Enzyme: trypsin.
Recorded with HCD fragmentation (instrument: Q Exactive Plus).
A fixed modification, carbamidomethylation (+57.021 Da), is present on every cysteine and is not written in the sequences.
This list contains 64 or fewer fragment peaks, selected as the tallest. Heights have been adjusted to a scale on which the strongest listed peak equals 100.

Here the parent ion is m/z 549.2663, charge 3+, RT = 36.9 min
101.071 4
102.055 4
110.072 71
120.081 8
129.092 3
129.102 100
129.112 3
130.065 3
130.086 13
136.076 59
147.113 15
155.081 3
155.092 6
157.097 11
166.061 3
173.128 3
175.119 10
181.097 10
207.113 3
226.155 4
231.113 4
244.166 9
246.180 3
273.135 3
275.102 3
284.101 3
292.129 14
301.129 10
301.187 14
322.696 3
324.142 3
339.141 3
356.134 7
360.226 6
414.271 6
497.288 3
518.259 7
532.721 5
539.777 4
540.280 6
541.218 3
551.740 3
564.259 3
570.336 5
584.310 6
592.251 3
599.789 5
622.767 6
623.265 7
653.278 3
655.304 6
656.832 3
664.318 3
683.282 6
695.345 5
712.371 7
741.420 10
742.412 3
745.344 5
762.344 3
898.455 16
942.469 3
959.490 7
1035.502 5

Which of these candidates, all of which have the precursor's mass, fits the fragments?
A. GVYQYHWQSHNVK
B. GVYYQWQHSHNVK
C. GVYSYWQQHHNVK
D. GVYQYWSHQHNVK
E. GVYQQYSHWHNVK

Best fit: A
b and y ions matched in the spectrum: 12 for A, 9 for B, 6 for C, 9 for D and 7 for E.

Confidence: firm, 99%
Peaks accounted for: 101.071 -> imm Q | 110.072 -> imm H | 129.102 -> a2 | 130.086 -> y1-NH3 | 136.076 -> imm Y | 147.113 -> y1 | 157.097 -> b2 | 246.180 -> y2 | 273.135 -> YH-CO internal | 292.129 -> YQ internal | 301.129 -> YH internal | 324.142 -> HW internal | 339.141 -> SHN internal | 360.226 -> y3 | 497.288 -> y4 | 518.259 -> y8²⁺ | 584.310 -> y5 | 592.251 -> YQYH internal | 599.789 -> y9²⁺ | 655.304 -> y10-NH3²⁺ | 695.345 -> y6-NH3 | 712.371 -> y6 | 745.344 -> y11²⁺ | 898.455 -> y7 | 1035.502 -> y8